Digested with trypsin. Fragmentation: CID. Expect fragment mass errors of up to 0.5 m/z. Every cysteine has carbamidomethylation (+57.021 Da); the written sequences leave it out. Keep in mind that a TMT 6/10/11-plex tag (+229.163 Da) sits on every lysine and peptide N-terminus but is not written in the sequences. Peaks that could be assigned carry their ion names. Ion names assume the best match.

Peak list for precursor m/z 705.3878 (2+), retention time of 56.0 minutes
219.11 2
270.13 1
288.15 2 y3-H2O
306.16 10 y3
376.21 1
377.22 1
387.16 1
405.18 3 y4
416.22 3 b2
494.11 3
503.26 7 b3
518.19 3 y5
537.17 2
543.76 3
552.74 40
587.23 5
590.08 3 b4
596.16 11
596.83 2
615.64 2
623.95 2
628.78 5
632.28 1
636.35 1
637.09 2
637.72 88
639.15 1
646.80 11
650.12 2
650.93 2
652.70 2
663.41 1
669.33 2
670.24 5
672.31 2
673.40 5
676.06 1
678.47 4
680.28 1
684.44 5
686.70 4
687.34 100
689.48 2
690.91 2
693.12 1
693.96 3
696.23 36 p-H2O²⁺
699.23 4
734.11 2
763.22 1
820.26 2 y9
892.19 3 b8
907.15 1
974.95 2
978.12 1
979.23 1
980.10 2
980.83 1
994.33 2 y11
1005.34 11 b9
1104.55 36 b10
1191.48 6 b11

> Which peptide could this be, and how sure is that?
1. SVSSGSGTLVSTV - very high

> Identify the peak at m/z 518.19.
m/z 518.19 = y5; the last 5 residues (LVSTV), charge 1+.

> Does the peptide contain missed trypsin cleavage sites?
Missed cleavages: none.